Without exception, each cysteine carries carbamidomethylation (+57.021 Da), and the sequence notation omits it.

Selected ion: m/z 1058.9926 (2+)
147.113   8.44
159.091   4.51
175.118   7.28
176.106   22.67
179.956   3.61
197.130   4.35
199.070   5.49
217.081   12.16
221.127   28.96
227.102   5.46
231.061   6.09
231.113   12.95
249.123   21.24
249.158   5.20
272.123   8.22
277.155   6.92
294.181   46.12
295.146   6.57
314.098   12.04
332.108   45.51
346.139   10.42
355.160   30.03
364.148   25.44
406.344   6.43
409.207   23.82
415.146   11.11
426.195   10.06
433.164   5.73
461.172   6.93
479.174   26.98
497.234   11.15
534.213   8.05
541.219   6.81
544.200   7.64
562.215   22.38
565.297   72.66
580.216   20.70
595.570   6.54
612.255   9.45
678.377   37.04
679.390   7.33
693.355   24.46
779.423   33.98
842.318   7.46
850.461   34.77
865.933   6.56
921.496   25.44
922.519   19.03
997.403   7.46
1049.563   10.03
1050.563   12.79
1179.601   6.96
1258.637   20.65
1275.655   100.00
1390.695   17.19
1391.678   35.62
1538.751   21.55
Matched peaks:
y1: 147.11
y2: 294.18
y3: 409.21
y5: 565.30
y6: 678.38
y7: 779.42
y8: 850.46
y9: 921.50
y10: 1049.56
y12: 1275.66
y13: 1390.70
b2: 249.12
b3: 364.15
b4: 479.17
b5: 580.22
b7: 842.32
y2-NH3: 277.16
y12-NH3: 1258.64
b2-H2O: 231.11
b3-H2O: 346.14
b4-H2O: 461.17
b5-H2O: 562.22
a2: 221.13
internal-TD-H2O: 199.07
internal-TD: 217.08
internal-PE: 227.10
internal-DD: 231.06
internal-GVD: 272.12
internal-TDD-H2O: 314.10
internal-TDD: 332.11
internal-PEQ: 355.16
internal-PEQA: 426.20
internal-PEQAA: 497.23
y10 M+1: 1050.56
Top hit: FTDDTFDPEQAATIGVDFK - 99%
Mods: none
Elemental formula: C95H137N21O34
Precursor mass error: +3.3 ppm
Intensity explained: 76%
Bonds covered: 15 of 18
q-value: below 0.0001
Order taken from the database: F1-T2, P8-E9, G15-V16

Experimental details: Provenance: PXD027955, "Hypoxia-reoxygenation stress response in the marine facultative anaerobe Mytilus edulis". This one is from Mytilus edulis. Sample conditions: material: digestive gland mitochondria; extract: phosphoprotein enrichment; treatment: hypoxia-reoxygenation (10 min anoxia, 15 min reoxygenation). The proteins underwent trypsin digestion. Instrument: Q Exactive.